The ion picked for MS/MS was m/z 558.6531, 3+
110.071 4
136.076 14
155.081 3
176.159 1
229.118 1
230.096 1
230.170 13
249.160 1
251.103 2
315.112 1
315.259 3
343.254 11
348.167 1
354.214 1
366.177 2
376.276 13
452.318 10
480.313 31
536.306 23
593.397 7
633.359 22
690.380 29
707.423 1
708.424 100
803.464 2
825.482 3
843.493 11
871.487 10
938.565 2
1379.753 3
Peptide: (+229.16)-LHLDYIGPC(+57.02)K(+229.16), 0.99
Monoisotopic mass: 1672.9376 Da
Error: -0.1 ppm
Cleavages seen: 9 of 9
Protein: SPARC (SPARC, P09486)
Protein positions: 141-150
Species: Homo sapiens
Neutral mass: 1672.937 Da
Ions assigned: 110.07 imm. H; 136.08 imm. Y; 155.08 int GP; 229.12 int LD; 230.17 intact tag; 315.11 int GPC(+57.02); 315.26 a1; 343.25 b1; 366.18 int HLD; 376.28 y1; 452.32 a2; 480.31 b2; 536.31 y2; 593.40 b3; 633.36 y3; 690.38 y4; 708.42 b4; 803.46 y5; 843.49 a5; 871.49 b5

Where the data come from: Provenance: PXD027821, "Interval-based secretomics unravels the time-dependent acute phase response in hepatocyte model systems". Biological source: Homo sapiens. Conditions of this sample: material: secretome (cell culture supernatant). For digestion, trypsin was used. The mass spectrometer used for acquisition was Q Exactive.